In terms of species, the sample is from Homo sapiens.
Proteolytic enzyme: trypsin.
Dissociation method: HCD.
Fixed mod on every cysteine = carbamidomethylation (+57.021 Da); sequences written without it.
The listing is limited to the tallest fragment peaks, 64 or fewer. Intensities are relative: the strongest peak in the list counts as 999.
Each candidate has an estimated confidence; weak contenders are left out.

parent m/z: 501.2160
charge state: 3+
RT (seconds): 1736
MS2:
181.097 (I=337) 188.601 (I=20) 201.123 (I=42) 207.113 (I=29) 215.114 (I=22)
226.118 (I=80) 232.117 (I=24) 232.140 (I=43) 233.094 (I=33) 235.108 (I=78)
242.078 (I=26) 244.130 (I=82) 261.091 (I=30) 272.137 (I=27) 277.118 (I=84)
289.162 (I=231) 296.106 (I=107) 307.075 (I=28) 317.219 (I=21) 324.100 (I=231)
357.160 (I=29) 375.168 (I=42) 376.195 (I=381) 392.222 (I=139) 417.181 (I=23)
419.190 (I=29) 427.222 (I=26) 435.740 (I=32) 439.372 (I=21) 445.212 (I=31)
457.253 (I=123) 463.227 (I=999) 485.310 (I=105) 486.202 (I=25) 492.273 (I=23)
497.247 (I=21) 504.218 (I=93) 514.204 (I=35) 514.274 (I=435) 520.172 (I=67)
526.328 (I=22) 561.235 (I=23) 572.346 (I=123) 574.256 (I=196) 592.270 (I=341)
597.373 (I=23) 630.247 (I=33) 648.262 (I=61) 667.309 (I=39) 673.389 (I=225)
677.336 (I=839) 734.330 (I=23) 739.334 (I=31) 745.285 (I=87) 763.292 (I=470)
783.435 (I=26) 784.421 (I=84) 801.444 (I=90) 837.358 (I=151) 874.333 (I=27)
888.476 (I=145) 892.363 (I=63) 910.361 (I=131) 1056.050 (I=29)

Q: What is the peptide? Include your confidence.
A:
  DKMEGSDFESSGGR, probability 99%

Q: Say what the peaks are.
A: {"188.601": "y4^2", "215.114": "y2-NH3", "226.118": "b2-H2O", "232.117": "y5^2", "232.140": "y2", "233.094": "internal ME-CO", "244.130": "b2", "261.091": "internal ME", "272.137": "y3-NH3", "277.118": "internal FE", "289.162": "y3", "357.160": "b3-H2O", "375.168": "b3", "376.195": "y4", "445.212": "y5-H2O", "463.227": "y5", "486.202": "b4-H2O", "504.218": "b4", "561.235": "b5", "574.256": "y6-H2O", "592.270": "y6", "648.262": "b6", "739.334": "y7", "745.285": "b7-H2O", "763.292": "b7", "892.363": "b8-H2O", "910.361": "b8"}

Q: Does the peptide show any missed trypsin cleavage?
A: Missed cleavage count: 1; located after K2.

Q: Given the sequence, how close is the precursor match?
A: Theory gives m/z 501.2123; the error is then +7.4 ppm.